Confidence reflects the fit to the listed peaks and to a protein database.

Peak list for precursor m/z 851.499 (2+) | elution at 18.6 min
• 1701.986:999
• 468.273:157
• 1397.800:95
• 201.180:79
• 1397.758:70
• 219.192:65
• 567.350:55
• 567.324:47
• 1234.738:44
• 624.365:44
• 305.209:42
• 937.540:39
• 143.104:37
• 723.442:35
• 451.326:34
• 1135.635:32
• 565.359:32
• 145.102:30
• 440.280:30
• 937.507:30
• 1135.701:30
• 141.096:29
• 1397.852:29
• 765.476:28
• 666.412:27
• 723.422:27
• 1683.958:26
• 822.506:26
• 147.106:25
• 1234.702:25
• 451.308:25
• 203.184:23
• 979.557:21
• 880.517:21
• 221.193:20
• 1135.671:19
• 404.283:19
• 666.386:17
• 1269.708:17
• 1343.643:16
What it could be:
1. (itraq8)-YVGVVDVTNK(itraq8) [0.99]
PTMs: an iTRAQ 8-plex tag on the N-terminus and an iTRAQ 8-plex tag on K10
Elemental formula: C63[13C]14H128N18[15N]2O22
Monoisotopic mass: 1700.9922 Da
Cleavages seen: 9 of 9
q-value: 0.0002
Explained peaks:
• 1701.986:999 (unknown)
• 468.273:157 (b1)
• 1397.800:95 (unknown)
• 201.180:79 (unknown)
• 1397.758:70 (unknown)
• 219.192:65 (unknown)
• 567.350:55 (b2)
• 567.324:47 (unknown)
• 1234.738:44 (y9)
• 624.365:44 (b3)
• 305.209:42 (unknown)
• 937.540:39 (b6)
• 143.104:37 (unknown)
• 723.442:35 (b4)
• 451.326:34 (y1)
• 1135.635:32 (unknown)
• 565.359:32 (y2)
• 145.102:30 (unknown)
• 440.280:30 (a1)
• 937.507:30 (unknown)
• 1135.701:30 (unknown)
• 141.096:29 (unknown)
• 1397.852:29 (unknown)
• 765.476:28 (y4)
• 666.412:27 (y3)
• 723.422:27 (unknown)
• 1683.958:26 (unknown)
• 822.506:26 (b5)
• 147.106:25 (unknown)
• 1234.702:25 (unknown)
• 451.308:25 (unknown)
• 203.184:23 (unknown)
• 979.557:21 (y6)
• 880.517:21 (y5)
• 221.193:20 (unknown)
• 1135.671:19 (y8)
• 404.283:19 (unknown)
• 666.386:17 (unknown)
• 1269.708:17 (unknown)
• 1343.643:16 (unknown)

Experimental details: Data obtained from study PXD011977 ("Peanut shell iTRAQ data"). The analysed material came from Arachis hypogaea. Sample details: run type: fraction series; material: shell; extract: high-pH reversed-phase peptide fraction; itraq channels: mixed treatment conditions. Protease: trypsin. Run on TripleTOF 5600.